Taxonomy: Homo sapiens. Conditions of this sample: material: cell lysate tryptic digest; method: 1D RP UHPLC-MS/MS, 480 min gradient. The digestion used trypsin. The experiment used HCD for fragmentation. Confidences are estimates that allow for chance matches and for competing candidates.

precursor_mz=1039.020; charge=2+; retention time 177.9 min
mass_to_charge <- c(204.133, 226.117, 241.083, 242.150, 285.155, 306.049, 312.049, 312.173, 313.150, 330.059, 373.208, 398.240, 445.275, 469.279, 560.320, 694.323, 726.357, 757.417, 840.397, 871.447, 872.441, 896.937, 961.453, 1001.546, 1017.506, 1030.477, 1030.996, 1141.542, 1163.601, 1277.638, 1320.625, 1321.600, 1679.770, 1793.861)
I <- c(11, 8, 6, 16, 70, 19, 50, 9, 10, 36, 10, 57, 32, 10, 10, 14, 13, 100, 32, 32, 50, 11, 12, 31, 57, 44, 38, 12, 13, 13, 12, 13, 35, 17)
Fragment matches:
ion	m/z
y(2)	204.133
y(4)	445.275
y(7)	757.417
y(8)	872.441
y(10)	1163.601
y(11)	1277.638
y(15)	1679.770
y(15)++	840.397
y(16)++	896.937
b(2)	285.155
b(3)	398.240
b(4)	469.279
b(11)	1320.625
internal-QI	242.150
internal-PTN	313.150
Peptide call: (carb)-LQIASDENYKDPTNLQGK
Estimated confidence: 99%
PTMs: carbamylation on the N-terminus
Theoretical neutral mass: 2076.0124 Da
Cleavages seen: 9 of 17